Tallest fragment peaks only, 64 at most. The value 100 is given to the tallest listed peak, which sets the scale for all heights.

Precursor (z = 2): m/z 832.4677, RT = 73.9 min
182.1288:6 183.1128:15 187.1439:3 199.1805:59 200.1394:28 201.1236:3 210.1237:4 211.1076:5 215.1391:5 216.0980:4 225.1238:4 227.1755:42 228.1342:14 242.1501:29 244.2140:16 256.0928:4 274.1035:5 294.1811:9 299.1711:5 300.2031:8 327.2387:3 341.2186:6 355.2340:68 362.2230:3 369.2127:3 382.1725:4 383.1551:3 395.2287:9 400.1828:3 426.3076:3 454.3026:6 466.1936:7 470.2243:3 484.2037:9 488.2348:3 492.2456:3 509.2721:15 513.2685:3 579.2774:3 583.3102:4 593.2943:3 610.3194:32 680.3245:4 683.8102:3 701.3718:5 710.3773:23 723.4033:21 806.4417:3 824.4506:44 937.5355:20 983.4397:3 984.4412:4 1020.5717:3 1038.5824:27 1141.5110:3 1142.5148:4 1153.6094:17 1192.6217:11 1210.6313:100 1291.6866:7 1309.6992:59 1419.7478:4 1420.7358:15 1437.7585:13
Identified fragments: int. TL-CO 187.1439, a2 199.1805, int. QV-CO 200.1394, int. TL 215.1391, int. TN 216.0980, b2 227.1755, int. QV 228.1342, int. LQ 242.1501, int. GDT-H2O 256.0928, int. GDT 274.1035, y2 294.1811, a3 327.2387, int. LQV 341.2186, b3 355.2340, y3 395.2287, int. QVGD 400.1828, a4 426.3076, b4 454.3026, y4-NH3 492.2456, y4 509.2721, y5-NH3 593.2943, y5 610.3194, b7-NH3 710.3773, y6 723.4033, y7-H2O 806.4417, y7 824.4506, y8 937.5355, y9-H2O 1020.5717, y9 1038.5824, y10 1153.6094, y11-H2O 1192.6217, y11 1210.6313, y12-H2O 1291.6866, y12 1309.6992, y13-H2O 1419.7478, y13-NH3 1420.7358, y13 1437.7585
Top hit: ILQVGDTLTLTNTFK, very high, 99%
Modifications: none
Formula: C75H126N18O24
Explained intensity: 84%
Protein match: Glycosyltransferase, putative (EHI_085980, C4M353)
Measured neutral mass: 1662.921 Da
Stretches of unproven order: F14-K15

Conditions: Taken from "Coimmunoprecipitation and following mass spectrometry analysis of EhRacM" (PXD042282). The sample was sourced from Entamoeba histolytica HM-1:IMSS. Conditions of this sample: strain: HM-1:IMSS; material: trophozoites; genotype: empty vector (pEhEx-HA mock); treatment: DSP crosslinking; medium: BIS medium; extract: anti-HA co-immunoprecipitation eluate. Digest: trypsin. The instrument was Orbitrap Fusion Lumos.